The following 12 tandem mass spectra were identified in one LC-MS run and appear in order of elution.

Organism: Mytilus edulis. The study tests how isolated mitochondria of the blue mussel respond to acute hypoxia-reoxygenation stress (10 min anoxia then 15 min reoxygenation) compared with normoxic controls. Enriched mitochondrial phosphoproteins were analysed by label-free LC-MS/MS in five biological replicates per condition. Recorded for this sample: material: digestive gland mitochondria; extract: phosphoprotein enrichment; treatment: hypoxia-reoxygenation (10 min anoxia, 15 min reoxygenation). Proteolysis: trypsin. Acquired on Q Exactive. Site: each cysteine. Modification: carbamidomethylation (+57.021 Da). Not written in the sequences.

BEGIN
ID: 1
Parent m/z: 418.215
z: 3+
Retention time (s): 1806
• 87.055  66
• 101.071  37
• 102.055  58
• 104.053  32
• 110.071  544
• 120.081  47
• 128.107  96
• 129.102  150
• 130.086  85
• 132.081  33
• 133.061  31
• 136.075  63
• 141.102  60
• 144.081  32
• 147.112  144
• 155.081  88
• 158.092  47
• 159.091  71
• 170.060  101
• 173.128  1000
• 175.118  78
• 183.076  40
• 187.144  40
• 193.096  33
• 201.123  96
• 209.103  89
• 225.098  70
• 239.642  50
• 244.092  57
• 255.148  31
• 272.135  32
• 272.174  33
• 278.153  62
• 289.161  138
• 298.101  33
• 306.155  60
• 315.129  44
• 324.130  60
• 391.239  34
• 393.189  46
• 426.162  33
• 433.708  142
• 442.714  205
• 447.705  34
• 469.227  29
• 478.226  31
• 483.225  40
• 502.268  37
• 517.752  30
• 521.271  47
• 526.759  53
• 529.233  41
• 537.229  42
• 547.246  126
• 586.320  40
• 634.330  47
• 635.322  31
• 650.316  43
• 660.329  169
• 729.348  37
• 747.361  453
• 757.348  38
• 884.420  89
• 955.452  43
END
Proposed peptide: SIPAHSLEEGGR
Assignment confidence: firm
Intensity explained: 64%
Protein: Uncharacterized protein (MEDL_12583, A0A8S3QXK3)
Position in protein: 256-267
Measured neutral mass: 1251.623 Da
Order not fixed by the main ion series: S1-I2
Fragment ions: 102.055: imm(E); 110.071: imm(H); 158.092: y1-17; 173.128: a2; 175.118: y1; 201.123: b2; 209.103: int. AH; 225.098: int. HS; 244.092: int. EGG; 272.135: y3-17; 289.161: y3; 306.155: int. PAH; 393.189: int. PAHS; 433.708: y8-18^2+; 442.714: y8^2+; 469.227: y9-18^2+; 517.752: y10-18^2+; 526.759: y10^2+; 529.233: y5-18; 547.246: y5; 660.329: y6; 729.348: y7-18; 747.361: y7; 884.420: y8; 955.452: y9

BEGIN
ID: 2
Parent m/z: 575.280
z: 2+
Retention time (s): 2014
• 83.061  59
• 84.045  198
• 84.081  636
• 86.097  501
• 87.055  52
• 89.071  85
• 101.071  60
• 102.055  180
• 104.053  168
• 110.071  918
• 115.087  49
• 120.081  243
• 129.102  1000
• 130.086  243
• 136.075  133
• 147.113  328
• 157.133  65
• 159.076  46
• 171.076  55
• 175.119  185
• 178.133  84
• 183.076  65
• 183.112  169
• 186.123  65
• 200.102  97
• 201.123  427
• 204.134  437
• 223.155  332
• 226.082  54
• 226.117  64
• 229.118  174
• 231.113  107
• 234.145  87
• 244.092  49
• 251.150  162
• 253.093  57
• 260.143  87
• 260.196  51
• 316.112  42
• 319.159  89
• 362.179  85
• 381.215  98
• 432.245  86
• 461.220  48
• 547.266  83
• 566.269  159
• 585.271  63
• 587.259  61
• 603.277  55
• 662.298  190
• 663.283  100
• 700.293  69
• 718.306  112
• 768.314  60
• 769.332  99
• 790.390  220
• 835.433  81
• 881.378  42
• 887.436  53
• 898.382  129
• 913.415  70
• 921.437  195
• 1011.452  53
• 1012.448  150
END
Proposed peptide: EVMKDDLDGK
Assignment confidence: good
Intensity explained: 56%
Protein: Inositol phosphatase domain-containing protein (MEDL_62838, A0A8S3V3Z9)
Position in protein: 77-86
Measured neutral mass: 1148.545 Da
Order not fixed by the main ion series: E1-V2
Fragment ions: 84.045: imm(E-18); 84.081: imm(K-17); 86.097: imm(L/I); 102.055: a1; 104.053: imm(M); 129.102: y1-18; 130.086: y1-17; 147.113: y1; 186.123: y2-18; 201.123: a2; 204.134: y2; 229.118: b2; 319.159: y3; 432.245: y4; 461.220: y8^2+; 547.266: y5; 566.269: precursor-18^2+; 585.271: b5-18; 603.277: b5; 662.298: y6; 700.293: b6-18; 718.306: b6; 790.390: y7; 921.437: y8
Probably mixed in: HIESADDFSK, 2+, precursor 574.76. Ions: 234.145: y2; 251.150: b2; 381.215: y3; 768.314: b7; 769.332: y7; 898.382: y8

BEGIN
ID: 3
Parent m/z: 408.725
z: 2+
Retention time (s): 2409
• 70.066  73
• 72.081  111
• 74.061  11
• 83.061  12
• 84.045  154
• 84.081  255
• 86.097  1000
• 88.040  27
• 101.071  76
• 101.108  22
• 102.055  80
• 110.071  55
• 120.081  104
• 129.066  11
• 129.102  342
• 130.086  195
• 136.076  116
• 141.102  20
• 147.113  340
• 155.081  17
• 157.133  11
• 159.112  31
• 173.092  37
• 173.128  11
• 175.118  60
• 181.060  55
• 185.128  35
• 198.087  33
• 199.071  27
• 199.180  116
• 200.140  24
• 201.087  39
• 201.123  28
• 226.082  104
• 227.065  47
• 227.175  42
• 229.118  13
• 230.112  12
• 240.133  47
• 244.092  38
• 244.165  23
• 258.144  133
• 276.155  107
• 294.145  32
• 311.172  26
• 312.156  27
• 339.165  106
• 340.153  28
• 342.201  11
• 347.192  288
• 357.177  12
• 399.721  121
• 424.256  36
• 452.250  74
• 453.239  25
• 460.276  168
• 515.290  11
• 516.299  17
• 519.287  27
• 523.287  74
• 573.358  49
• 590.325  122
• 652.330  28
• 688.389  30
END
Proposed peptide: QDLLAEK
Assignment confidence: firm
Intensity explained: 79%
Measured neutral mass: 815.435 Da
Order not fixed by the main ion series: none
Fragment ions: 84.045: imm(E-18); 84.081: imm(K-17); 86.097: imm(L/I); 88.040: imm(D); 101.071: a1; 101.108: imm(K); 102.055: imm(E); 129.102: y1-18; 130.086: y1-17; 147.113: y1; 157.133: int. LA-28; 173.092: int. AE-28; 185.128: int. LA; 199.180: int. LL-28; 201.087: int. AE; 201.123: int. DL-28; 226.082: b2-18; 227.065: b2-17; 227.175: int. LL; 229.118: int. DL; 244.092: b2; 258.144: y2-18; 276.155: y2; 339.165: b3-18; 340.153: b3-17; 342.201: int. DLL; 347.192: y3; 357.177: b3; 399.721: precursor-18^2+; 452.250: b4-18; 453.239: b4-17; 460.276: y4; 523.287: b5-18; 573.358: y5; 652.330: b6-18; 688.389: y6

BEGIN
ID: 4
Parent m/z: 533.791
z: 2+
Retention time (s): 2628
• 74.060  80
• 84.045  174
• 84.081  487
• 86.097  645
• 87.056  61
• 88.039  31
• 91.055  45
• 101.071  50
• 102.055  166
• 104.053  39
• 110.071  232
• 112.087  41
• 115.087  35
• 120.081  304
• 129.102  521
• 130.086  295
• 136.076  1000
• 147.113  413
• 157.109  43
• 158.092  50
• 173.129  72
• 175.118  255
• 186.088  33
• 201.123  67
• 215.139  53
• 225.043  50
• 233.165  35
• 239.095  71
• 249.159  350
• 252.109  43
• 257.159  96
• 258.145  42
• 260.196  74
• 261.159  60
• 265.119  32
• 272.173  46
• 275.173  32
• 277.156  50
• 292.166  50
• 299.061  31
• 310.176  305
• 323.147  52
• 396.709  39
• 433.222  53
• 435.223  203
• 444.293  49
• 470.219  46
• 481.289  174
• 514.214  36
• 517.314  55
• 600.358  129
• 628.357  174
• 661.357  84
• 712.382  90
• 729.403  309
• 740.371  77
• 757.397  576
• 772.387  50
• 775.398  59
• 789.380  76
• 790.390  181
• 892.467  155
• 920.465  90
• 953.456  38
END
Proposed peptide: RPLNFEYK
Assignment confidence: good
Intensity explained: 66%
Protein: NAD(P)H oxidase (H2O2-forming) (MEDL_7909, A0A8S3QDP3)
Position in protein: 1313-1320
Measured neutral mass: 1065.567 Da
Order not fixed by the main ion series: R1-N4
Fragment ions: 84.045: imm(E-18); 84.081: imm(K-17); 86.097: imm(L/I); 87.056: imm(N); 102.055: imm(E); 112.087: imm(R-17); 120.081: imm(F); 129.102: y1-18; 130.086: y1-17; 136.076: imm(Y); 147.113: y1; 292.166: y2-18; 310.176: y2; 481.289: b4; 600.358: a5; 628.357: b5; 729.403: a6; 740.371: b6-17; 757.397: b6; 892.467: a7; 920.465: b7

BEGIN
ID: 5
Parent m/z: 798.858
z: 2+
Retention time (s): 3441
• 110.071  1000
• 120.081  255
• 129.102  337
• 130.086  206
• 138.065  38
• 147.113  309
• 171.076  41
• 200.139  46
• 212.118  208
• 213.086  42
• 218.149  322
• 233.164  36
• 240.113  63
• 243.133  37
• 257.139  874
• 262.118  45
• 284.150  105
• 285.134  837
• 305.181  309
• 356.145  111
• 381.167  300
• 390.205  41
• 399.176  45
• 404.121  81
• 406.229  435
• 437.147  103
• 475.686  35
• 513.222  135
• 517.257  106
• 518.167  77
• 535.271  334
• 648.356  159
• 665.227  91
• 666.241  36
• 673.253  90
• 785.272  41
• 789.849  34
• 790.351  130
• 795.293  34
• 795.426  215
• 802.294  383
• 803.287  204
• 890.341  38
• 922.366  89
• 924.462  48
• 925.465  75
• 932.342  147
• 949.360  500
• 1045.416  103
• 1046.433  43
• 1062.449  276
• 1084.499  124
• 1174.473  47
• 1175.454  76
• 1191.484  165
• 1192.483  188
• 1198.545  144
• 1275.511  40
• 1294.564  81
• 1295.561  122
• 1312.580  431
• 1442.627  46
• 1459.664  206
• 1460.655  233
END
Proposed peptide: HFNNCEFLETSAK
Assignment confidence: firm
Intensity explained: 88%
Measured neutral mass: 1595.701 Da
Order not fixed by the main ion series: none
Fragment ions: 110.071: imm(H); 120.081: imm(F); 129.102: y1-18; 130.086: y1-17; 147.113: y1; 200.139: y2-18; 218.149: y2; 243.133: int. LE; 257.139: a2; 262.118: int. FN; 285.134: b2; 305.181: y3; 381.167: b3-18; 390.205: int. EFL; 399.176: b3; 404.121: int. NCE; 406.229: y4; 437.147: int. CEF; 513.222: b4; 517.257: y5-18; 518.167: int. NNCE; 535.271: y5; 648.356: y6; 673.253: b5; 785.272: b6-17; 789.849: precursor-18^2+; 790.351: precursor-17^2+; 795.426: y7; 802.294: b6; 924.462: y8; 932.342: b7-17; 949.360: b7; 1045.416: b8-17; 1062.449: b8; 1084.499: y9; 1174.473: b9-17; 1191.484: b9; 1192.483: b9 iso1; 1198.545: y10; 1275.511: b10-17; 1294.564: y11-18; 1295.561: y11-17; 1312.580: y11; 1442.627: y12-17; 1459.664: y12; 1460.655: y12 iso1

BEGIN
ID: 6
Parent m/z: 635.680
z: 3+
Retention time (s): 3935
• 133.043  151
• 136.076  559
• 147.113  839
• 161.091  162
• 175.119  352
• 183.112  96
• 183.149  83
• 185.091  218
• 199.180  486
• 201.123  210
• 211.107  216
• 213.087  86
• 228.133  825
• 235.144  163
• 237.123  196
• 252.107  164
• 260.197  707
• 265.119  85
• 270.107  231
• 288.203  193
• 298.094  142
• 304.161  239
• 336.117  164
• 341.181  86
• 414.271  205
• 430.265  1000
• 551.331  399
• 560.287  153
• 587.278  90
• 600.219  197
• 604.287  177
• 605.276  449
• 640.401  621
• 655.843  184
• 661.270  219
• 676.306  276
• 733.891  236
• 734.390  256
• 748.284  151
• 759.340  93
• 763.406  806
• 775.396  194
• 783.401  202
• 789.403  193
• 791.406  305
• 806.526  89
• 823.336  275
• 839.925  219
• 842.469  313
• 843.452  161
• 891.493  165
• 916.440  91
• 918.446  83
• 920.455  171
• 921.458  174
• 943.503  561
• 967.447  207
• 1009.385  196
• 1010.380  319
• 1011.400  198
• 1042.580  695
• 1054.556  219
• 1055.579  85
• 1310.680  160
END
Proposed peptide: LIPDGVGAQYKPDHGPLK
Assignment confidence: firm
Intensity explained: 40%
Protein: RP-L10e (MEDL_14295, A0A8S3QUV2)
Position in protein: 190-207
Measured neutral mass: 1904.018 Da
Order not fixed by the main ion series: G5-V6, G7-Q9, P12-D13, G15-P16
Fragment ions: 136.076: imm(Y); 147.113: y1; 199.180: a2; 228.133: int. VGA; 260.197: y2; 270.107: int. PDG; 341.181: int. KPD; 414.271: y4; 551.331: y5; 560.287: y16^3+; 655.843: y12^2+; 733.891: y14^2+; 734.390: y14^2+ iso1; 763.406: y7; 791.406: y15^2+; 839.925: y16^2+; 891.493: y8; 1054.556: y9; 1310.680: y12
Probably mixed in: TSCHNFFDIK, 2+, precursor 634.79. Ions: 600.219: b5; 783.401: y6; 920.455: y7; 1009.385: b8

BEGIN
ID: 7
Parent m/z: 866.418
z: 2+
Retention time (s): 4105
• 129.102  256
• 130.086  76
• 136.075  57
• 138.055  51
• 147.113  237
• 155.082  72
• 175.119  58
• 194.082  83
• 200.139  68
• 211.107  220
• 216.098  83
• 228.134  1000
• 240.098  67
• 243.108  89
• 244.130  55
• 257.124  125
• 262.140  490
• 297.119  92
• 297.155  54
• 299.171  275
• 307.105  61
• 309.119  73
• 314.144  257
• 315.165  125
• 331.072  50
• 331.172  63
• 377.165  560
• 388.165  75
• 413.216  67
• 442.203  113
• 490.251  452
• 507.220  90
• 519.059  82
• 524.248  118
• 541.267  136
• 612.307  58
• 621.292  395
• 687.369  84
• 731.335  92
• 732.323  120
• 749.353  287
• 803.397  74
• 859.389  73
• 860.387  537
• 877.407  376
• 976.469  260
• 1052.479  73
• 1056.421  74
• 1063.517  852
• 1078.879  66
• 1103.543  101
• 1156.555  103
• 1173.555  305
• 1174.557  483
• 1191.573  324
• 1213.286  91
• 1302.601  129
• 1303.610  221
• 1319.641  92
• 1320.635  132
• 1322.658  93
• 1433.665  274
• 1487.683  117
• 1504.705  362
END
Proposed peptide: VQANQQSVQQMIDDK
Assignment confidence: firm
Intensity explained: 84%
Measured neutral mass: 1730.821 Da
Order not fixed by the main ion series: V1-Q2
Fragment ions: 129.102: y1-18; 130.086: y1-17; 147.113: y1; 200.139: a2; 211.107: b2-17; 216.098: int. QS; 228.134: b2; 243.108: int. NQ; 244.130: y2-18; 257.124: int. QQ; 262.140: y2; 297.155: int. QSV-18; 299.171: b3; 314.144: int. QAN; 315.165: int. QSV; 377.165: y3; 388.165: int. QQM; 413.216: b4; 442.203: int. QANQ; 490.251: y4; 524.248: b5-17; 541.267: b5; 621.292: y5; 731.335: y6-18; 732.323: y6-17; 749.353: y6; 859.389: y7-18; 860.387: y7-17; 877.407: y7; 976.469: y8; 1063.517: y9; 1173.555: y10-18; 1174.557: y10-17; 1191.573: y10; 1302.601: y11-17; 1319.641: y11; 1320.635: y11 iso1; 1433.665: y12; 1487.683: y13-17; 1504.705: y13

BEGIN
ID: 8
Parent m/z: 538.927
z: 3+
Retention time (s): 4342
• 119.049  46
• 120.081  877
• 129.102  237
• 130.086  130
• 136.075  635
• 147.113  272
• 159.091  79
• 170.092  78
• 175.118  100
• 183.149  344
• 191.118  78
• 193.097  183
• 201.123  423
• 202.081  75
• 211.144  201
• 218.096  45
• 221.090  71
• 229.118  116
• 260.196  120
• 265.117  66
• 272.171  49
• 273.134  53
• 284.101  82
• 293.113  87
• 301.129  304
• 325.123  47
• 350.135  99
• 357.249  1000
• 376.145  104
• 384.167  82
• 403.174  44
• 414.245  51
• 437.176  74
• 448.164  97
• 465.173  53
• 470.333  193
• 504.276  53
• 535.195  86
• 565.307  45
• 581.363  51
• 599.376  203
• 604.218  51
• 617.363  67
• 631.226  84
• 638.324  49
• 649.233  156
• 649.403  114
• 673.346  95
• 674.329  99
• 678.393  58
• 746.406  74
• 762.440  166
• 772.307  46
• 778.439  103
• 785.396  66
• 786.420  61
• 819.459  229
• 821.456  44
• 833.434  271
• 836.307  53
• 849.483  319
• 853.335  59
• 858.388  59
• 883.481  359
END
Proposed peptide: YHM(ox)SNFGYEIPIK
Assignment confidence: firm
Intensity explained: 64%
Measured neutral mass: 1613.759 Da
Order not fixed by the main ion series: Y1-H2
Fragment ions: 120.081: imm(F); 129.102: y1-18; 130.086: y1-17; 136.075: imm(Y); 147.113: y1; 183.149: int. IP-28; 193.097: int. GY-28; 202.081: int. SN; 211.144: int. IP; 221.090: int. GY; 260.196: y2; 265.117: int. YE-28; 273.134: a2; 293.113: int. YE; 301.129: b2; 325.123: b5^2+; 350.135: int. GYE; 357.249: y3; 384.167: b3-64; 448.164: b3; 470.333: y4; 535.195: b4; 581.363: y5-18; 599.376: y5; 631.226: b5-18; 649.233: b5; 762.440: y6; 819.459: y7; 836.307: b7-17; 853.335: b7

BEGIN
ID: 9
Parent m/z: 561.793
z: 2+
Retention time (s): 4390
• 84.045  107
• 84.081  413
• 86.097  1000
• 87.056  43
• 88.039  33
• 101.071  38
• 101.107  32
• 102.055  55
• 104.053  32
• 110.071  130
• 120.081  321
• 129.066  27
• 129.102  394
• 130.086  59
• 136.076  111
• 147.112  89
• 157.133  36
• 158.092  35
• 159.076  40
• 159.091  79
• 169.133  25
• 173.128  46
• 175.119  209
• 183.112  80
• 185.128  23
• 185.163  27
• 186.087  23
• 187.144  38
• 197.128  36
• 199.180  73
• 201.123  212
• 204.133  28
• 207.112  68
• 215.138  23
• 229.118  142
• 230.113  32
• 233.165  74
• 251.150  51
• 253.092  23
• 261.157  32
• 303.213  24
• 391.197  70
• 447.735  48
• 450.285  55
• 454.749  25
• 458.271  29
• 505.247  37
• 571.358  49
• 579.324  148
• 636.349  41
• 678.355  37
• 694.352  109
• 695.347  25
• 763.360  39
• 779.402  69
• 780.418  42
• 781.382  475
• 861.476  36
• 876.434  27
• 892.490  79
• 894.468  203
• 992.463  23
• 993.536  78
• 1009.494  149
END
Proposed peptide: LDISDEFKR
Assignment confidence: firm
Intensity explained: 62%
Protein: EHD1 (MEDL_68841, A0A8S3VHX9)
Position in protein: 192-200
Measured neutral mass: 1121.571 Da
Order not fixed by the main ion series: none
Fragment ions: 84.045: imm(E-18); 84.081: imm(K-17); 86.097: imm(L/I); 88.039: imm(D); 101.107: imm(K); 102.055: imm(E); 120.081: imm(F); 158.092: y1-17; 175.119: y1; 201.123: a2; 229.118: b2; 303.213: y2; 391.197: y6^2+; 447.735: y7^2+; 450.285: y3; 505.247: y8^2+; 579.324: y4; 694.352: y5; 781.382: y6; 894.468: y7; 992.463: y8-17; 1009.494: y8
Probably mixed in: KTITDIFQR, 2+, precursor 561.32. Ions: 678.355: y5; 779.402: y6; 892.490: y7; 993.536: y8

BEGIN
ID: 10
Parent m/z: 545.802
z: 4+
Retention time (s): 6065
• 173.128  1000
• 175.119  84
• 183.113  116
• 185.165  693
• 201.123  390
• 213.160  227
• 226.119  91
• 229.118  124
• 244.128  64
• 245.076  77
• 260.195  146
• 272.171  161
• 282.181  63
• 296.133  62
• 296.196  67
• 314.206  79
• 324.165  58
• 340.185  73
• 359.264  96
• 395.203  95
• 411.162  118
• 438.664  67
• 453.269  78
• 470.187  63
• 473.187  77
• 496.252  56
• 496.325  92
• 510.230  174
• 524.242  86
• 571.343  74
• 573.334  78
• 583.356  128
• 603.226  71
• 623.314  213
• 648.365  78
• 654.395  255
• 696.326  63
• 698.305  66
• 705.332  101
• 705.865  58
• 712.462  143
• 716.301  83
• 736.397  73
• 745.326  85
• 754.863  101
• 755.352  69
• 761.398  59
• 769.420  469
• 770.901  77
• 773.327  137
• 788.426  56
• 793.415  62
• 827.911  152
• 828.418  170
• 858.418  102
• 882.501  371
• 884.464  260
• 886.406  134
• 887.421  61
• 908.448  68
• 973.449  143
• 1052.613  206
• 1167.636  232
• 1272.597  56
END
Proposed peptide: IVTVLDEDKDGIIDASHVLK
Assignment confidence: firm
Intensity explained: 46%
Protein: Mitochondrial proton/calcium exchanger protein (MEDL_37658, A0A8S3T1Q3)
Position in protein: 658-677
Measured neutral mass: 2179.179 Da
Order not fixed by the main ion series: I1-V2, D6-D8, G11-I12, L19-K20
Fragment ions: 185.165: a2; 213.160: b2; 260.195: y2; 296.133: int. ASH; 296.196: b3-18; 314.206: b3; 324.165: int. SHV; 359.264: y3; 395.203: int. ASHV; 411.162: int. DASH; 473.187: int. LDED; 496.325: y4; 583.356: y5; 648.365: y12^2+; 654.395: y6; 761.398: y14-18^2+; 769.420: y7; 827.911: y15^2+; 828.418: y15^2+ iso1; 882.501: y8; 884.464: y16^2+; 1052.613: y10; 1167.636: y11

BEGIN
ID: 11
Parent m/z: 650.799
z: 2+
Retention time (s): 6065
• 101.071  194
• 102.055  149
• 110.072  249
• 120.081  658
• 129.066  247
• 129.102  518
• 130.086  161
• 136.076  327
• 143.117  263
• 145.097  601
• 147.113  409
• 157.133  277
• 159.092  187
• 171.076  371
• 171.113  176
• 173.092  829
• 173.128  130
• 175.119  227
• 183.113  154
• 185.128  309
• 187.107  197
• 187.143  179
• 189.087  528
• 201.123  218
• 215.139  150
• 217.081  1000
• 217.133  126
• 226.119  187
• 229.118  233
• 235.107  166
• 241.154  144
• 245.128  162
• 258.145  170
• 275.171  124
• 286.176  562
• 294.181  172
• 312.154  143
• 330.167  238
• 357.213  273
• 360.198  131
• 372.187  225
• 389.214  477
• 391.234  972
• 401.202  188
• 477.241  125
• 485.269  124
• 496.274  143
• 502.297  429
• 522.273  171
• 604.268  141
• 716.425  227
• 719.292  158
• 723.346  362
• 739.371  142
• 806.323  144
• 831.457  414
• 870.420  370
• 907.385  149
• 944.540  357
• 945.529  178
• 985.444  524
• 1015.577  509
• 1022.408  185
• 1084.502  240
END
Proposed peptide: TDVDFSNMPFK
Assignment confidence: firm
Intensity explained: 33%
Protein: MTTP (MEDL_52423, A0A8S3U2B6)
Position in protein: 519-529
Measured neutral mass: 1299.583 Da
Order not fixed by the main ion series: T1-D2, S6-N7
Fragment ions: 120.081: imm(F); 129.102: y1-18; 130.086: y1-17; 147.113: y1; 189.087: a2; 217.081: b2; 294.181: y2; 391.234: y3; 522.273: y4; 723.346: y6; 870.420: y7; 985.444: y8; 1084.502: y9
Probably mixed in: TAIAIDTIINQK, 2+, precursor 650.88. Ions: 173.092: b2; 275.171: y2; 286.176: b3; 357.213: b4; 389.214: y3; 502.297: y4; 716.425: y6; 831.457: y7; 944.540: y8; 1015.577: y9

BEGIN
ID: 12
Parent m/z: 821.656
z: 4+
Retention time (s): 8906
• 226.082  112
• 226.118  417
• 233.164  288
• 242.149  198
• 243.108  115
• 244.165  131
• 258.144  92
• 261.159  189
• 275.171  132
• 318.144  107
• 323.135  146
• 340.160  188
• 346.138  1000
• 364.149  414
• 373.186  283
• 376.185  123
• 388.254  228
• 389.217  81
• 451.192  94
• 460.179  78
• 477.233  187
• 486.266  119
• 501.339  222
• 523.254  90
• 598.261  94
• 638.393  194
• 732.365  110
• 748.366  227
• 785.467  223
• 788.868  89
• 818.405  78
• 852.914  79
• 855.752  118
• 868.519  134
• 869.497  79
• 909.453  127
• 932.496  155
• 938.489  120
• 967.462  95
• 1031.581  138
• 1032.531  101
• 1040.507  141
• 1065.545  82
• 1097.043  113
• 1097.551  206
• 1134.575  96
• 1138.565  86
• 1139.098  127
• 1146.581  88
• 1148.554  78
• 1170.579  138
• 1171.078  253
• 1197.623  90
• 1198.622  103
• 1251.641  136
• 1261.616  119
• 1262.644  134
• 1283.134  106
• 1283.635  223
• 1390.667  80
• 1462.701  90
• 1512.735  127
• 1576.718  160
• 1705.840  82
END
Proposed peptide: DTFLQNPQFLFDIKDAEDDVM(ox)FHLLQK
Assignment confidence: firm
Intensity explained: 76%
Protein: CAPN5 (MEDL_49413, A0A8S3U057)
Position in protein: 864-890
Measured neutral mass: 3282.595 Da
Order not fixed by the main ion series: D1-F3, Q5-N6, P7-Q8, F11-D12, D15-A16, Q26-K27
Fragment ions: 226.118: int. PQ; 233.164: int. FL-28; 242.149: int. LQ; 243.108: int. QN; 258.144: y2-17; 261.159: int. FL; 275.171: y2; 340.160: int. QNP; 346.138: b3-18; 364.149: b3; 373.186: int. PQF; 376.185: int. LFD; 388.254: y3; 389.217: int. FLQ; 477.233: b4; 486.266: int. PQFL; 501.339: y4; 523.254: int. FLFD; 638.393: y5; 748.366: int. PQFLFD; 785.467: y6; 788.868: y13^2+; 852.914: y14^2+; 855.752: y21^3+; 909.453: y15^2+; 932.496: y7; 1031.581: y8; 1040.507: y17^2+; 1097.043: y18^2+; 1097.551: y18^2+ iso1; 1146.581: y9; 1170.579: y19^2+; 1171.078: y19^2+ iso1; 1197.623: y10-64; 1198.622: y10-64 iso1; 1261.616: y10; 1283.134: y21^2+; 1283.635: y21^2+ iso1; 1390.667: y11; 1512.735: y13-64; 1576.718: y13